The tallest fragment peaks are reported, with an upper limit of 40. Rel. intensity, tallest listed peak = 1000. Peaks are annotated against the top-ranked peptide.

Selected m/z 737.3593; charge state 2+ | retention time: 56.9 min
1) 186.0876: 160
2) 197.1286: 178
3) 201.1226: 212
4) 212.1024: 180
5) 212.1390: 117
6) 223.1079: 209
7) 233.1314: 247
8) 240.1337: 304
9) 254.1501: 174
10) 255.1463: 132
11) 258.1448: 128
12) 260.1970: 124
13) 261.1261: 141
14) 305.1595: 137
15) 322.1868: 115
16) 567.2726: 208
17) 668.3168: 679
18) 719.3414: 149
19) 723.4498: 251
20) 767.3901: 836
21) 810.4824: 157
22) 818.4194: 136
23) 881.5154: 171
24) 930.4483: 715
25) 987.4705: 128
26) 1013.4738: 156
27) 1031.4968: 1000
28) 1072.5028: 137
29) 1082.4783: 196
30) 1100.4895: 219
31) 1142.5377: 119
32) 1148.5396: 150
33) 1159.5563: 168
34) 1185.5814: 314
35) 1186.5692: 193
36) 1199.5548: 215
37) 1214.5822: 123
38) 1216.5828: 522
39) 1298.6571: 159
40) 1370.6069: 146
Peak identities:
ion	m/z
int. GQ	186.0876
int. SL	201.1226
b3-18	240.1337
b3	258.1448
y2-17	305.1595
y2	322.1868
y4	567.2726
y5	668.3168
y6	767.3901
y7	930.4483
y8	1031.4968
y9-17	1142.5377
y9	1159.5563
y10-17	1199.5548
y10	1216.5828
Match: GSLGQTYVTNMFR (confidence 99%)
Modifications: none | Chemical formula: C64H100N18O20S | Monoisotopic mass: 1472.7082 Da | Error: -2.8 ppm | Explained intensity: 56% | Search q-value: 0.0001 | Protein's organism: Leishmania mexicana | Measured neutral mass: 1472.704 Da

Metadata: The analysed material came from Leishmania mexicana MHOM/GT/2001/U1103. The sample: strain: MHOM/GT/2001/U1103 Cas9 T7; material: flagellar skeletons (axonemes) of promastigotes; genotype: parental (Cas9 T7); extract: detergent- and salt-insoluble flagellar skeleton fraction. Peptides were generated by digestion with trypsin. The instrument in this experiment was Q Exactive; ions were fragmented by HCD.